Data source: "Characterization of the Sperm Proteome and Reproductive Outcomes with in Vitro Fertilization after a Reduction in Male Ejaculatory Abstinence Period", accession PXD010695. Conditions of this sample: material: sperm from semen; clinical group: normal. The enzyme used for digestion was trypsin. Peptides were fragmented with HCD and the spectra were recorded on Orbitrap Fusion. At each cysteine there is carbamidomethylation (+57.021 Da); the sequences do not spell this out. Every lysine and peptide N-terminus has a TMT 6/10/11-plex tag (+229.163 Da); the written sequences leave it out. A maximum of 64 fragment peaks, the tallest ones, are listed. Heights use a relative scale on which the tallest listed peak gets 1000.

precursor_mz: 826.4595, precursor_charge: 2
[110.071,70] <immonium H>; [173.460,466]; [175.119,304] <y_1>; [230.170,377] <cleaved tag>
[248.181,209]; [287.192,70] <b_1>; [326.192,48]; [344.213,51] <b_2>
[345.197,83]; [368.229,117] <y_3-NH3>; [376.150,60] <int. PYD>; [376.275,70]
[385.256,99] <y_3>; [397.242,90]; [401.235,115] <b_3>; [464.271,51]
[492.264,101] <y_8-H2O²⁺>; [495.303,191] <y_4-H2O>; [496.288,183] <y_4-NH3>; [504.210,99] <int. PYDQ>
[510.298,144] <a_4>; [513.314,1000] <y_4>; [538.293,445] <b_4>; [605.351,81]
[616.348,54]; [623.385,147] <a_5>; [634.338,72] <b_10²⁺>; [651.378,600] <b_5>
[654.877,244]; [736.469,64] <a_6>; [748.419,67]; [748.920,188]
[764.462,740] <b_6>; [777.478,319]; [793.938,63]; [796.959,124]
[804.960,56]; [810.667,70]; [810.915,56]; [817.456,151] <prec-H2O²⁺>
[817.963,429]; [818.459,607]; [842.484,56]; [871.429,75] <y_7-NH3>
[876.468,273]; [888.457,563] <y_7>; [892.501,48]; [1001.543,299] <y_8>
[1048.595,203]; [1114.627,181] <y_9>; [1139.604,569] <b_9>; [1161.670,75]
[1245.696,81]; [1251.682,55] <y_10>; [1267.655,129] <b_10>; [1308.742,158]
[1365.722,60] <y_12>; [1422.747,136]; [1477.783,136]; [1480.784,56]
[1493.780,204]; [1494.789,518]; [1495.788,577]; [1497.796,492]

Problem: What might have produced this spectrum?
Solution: GGGHILPYDQPLR, 99%